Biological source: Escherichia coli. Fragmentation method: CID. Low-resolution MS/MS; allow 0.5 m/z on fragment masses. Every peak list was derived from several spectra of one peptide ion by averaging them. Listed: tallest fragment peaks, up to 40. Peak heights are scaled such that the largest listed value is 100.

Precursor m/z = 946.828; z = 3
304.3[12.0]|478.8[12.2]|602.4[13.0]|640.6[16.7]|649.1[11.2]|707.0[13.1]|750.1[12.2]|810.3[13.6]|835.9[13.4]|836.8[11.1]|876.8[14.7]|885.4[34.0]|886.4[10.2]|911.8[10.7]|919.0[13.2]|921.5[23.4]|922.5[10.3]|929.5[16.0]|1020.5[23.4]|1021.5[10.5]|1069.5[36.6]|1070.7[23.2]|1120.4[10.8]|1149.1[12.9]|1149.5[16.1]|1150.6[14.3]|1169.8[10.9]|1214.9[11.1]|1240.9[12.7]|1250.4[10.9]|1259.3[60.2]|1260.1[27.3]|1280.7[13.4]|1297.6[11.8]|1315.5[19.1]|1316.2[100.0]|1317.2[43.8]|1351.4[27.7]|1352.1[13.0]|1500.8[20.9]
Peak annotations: 602.4 y5+; 478.8 y9++; 1069.5 y10+; 649.1 y12++; 1259.3 y23++; 1315.5 y24++; 1351.4 y25++; 921.5 b9+; 1020.5 b10+; 1149.5 b11+; 1280.7 b12+; 835.9 b15++; 885.4 b16++; 1240.9 b23++; 1297.6 b24++; 922.5 b9+ M+1; 1021.5 b10+ M+1; 1070.7 y10+ M+1; 1150.6 b11+ M+1
Shortlist:
1) HALGSQIDVVEMFDQVIPAADKDIVK (prob. 99%)
Formula: C126H204N32O40S | Theoretical neutral mass: 2837.4633 Da | Bond coverage: 14 of 25 | Protein's organism: Escherichia coli | Residues the ladder does not order: G4-V9, F13-D14, P18-D21, K22-D23, V25-K26